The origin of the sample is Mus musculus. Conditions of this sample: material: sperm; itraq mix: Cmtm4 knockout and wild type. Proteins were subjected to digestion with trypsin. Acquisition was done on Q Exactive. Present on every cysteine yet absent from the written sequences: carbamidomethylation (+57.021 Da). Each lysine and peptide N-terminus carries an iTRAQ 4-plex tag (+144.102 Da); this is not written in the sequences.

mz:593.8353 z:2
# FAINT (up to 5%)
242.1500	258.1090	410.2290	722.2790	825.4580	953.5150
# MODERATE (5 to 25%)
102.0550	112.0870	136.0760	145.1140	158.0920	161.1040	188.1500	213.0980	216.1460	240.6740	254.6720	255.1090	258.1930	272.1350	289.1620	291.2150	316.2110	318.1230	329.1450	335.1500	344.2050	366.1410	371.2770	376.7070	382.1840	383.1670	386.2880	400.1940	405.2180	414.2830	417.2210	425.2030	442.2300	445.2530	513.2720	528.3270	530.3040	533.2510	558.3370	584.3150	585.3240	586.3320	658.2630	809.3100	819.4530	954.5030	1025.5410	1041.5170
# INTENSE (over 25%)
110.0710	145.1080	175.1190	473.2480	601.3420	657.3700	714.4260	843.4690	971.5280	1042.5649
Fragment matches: y1 175.12 | y2 289.16 | y3 417.22 | y4 530.30 | y5 601.34 | y6 714.43 | y7 843.47 | y8 971.53 | b1 216.15 | b2 344.21 | b3 473.25 | b4 586.33 | b5 657.37 | y1-NH3 158.09 | y2-NH3 272.14 | y3-NH3 400.19 | y5-NH3 584.32 | y7-H2O 825.46 | y8-H2O 953.52 | y8-NH3 954.50 | a1 188.15 | a2 316.21 | a3 445.25 | a4 558.34 | parent-NH3²⁺ 585.32 | int(LQ) 242.15 | int(QE) 258.11 | int(QEIA) 442.23 | E immonium 102.06 | R-NH3 immonium 112.09 | intact tag 145.11
Best candidate: AQEIALQNR - 0.99
Modifications: only the fixed ones
Calculated monoisotopic mass: 1185.6588 Da
Precursor error: -2.3 ppm
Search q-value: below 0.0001
Species: Mus musculus